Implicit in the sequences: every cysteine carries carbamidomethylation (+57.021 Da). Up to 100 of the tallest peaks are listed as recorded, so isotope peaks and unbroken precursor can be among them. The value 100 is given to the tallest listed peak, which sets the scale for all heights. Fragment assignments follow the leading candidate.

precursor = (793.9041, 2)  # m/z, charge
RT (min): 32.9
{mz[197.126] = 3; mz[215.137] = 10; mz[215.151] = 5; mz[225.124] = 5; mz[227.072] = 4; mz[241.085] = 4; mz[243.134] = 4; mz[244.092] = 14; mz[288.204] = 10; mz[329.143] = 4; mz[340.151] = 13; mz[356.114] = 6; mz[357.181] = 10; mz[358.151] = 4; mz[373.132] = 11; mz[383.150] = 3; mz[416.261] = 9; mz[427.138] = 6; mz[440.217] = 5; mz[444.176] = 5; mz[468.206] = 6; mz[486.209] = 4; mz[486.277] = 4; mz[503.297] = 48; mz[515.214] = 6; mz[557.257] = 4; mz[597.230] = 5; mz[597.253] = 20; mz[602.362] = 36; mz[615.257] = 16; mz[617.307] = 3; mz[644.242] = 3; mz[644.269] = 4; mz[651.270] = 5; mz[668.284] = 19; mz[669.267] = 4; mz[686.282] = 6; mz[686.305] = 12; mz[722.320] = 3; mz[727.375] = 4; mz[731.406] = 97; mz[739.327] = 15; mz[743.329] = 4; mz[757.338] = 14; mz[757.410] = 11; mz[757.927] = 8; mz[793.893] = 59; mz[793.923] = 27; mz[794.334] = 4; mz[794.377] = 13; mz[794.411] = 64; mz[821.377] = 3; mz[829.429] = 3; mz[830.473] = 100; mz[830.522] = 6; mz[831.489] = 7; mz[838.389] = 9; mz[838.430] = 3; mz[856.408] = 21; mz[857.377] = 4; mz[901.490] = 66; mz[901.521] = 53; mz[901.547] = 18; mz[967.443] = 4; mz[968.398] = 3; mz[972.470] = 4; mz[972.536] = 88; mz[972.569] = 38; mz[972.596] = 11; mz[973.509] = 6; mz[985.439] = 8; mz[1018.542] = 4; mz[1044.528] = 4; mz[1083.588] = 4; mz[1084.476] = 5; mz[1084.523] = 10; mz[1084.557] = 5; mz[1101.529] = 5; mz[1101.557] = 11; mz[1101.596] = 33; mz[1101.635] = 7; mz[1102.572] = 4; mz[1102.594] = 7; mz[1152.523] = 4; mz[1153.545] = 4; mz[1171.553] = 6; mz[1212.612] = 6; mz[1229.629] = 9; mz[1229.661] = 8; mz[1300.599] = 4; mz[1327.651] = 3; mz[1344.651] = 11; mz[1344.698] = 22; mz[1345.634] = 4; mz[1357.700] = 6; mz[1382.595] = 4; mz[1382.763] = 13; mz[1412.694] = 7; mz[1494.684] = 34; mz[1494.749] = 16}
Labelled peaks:
y2 +LR 288.204
y3 +Q 416.261
y4 +S 503.297
y5 +V 602.362
y6 +E 731.406
y7 +V 830.473
y8 +A 901.521
y9 +A 972.536
y10 +E 1101.596
y11 +Q 1229.661
y12 +D 1344.698
b2 +EI 243.134
b5 +DQE 615.257
b6 +A 686.305
b7 +A 757.338
b8 +V 856.408
b9 +E 985.439
b10 +V 1084.523
b11 +S 1171.553
b13 +QL 1412.694
y4-NH3 486.277
y10-H2O 1083.588
y10-NH3 1084.557
y11-NH3 1212.612
y12-NH3 1327.651
b2-H2O 225.124
b3-H2O 340.151
b4-H2O 468.206
b5-H2O 597.253
b6-H2O 668.284
b6-NH3 669.267
b7-H2O 739.327
b8-H2O 838.389
b9-H2O 967.443
b11-H2O 1153.545
a2 215.137
internal-DQ 244.092
internal-QEA 329.143
internal-DQEA 444.176
y10 iso1 1102.594
Suggested sequence: EIDQEAAVEVSQLR - almost certain, 99%
Mods: none
Chemical formula: C66H111N19O26
Bond coverage: 12 of 13
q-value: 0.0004
Organism: Mus musculus
Measured neutral mass: 1585.794 Da

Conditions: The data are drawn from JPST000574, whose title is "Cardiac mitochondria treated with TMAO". The sample was obtained from Mus musculus. Recorded for this sample: run type: fraction series; material: cardiac mitochondria; extract: SDS-PAGE in-gel tryptic digest. Proteolysis: trypsin. Acquired on TripleTOF 5600.